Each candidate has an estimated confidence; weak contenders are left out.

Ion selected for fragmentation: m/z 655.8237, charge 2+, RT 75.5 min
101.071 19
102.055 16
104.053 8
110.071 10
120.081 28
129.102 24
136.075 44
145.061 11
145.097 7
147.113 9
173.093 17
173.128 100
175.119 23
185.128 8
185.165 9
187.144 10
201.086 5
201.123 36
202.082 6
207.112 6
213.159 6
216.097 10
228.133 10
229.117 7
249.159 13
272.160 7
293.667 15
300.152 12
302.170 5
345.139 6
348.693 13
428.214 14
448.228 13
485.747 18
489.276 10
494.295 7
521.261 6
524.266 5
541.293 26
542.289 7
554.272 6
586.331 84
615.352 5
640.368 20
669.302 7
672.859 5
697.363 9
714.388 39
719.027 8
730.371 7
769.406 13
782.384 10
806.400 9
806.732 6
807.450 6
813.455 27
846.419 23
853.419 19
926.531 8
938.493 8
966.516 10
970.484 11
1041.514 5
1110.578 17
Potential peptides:
1. SGAELALDYLCR | probable, 90%
Modified residues: none | Elemental formula: C56H91N15O19S | Calculated monoisotopic mass: 1309.6336 Da | Mass error: -0.6 ppm | Protein: Protein cholesin (CHLSN, Q9BRJ6) | Observed mass: 1309.633 Da | Residues whose order the peaks leave open: S1-G2, Y9-C11
Annotation:
imm E: 102.055
imm Y: 136.075
b2+: 145.061
y1+: 175.119
b3+: 216.097
b4+: 345.139
y4+: 554.272
y5+: 669.302
y6+: 782.384
y7+: 853.419
y8+: 966.516
Looks chimeric with: TVTAMDVVYALK (2+, m/z 655.85): y1+ 147.113, b2+ 201.123, b3+ 302.170, y4+ 494.295, y8+ 938.493, y10+ 1110.578

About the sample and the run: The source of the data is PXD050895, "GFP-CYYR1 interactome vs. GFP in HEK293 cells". Organism: Homo sapiens. Recorded for this sample: strain: HEK293; material: cell lysate; extract: GFP-Trap affinity pull-down. Cleavage enzyme: trypsin. Peptides were fragmented with HCD and the spectra were recorded on Q Exactive HF-X.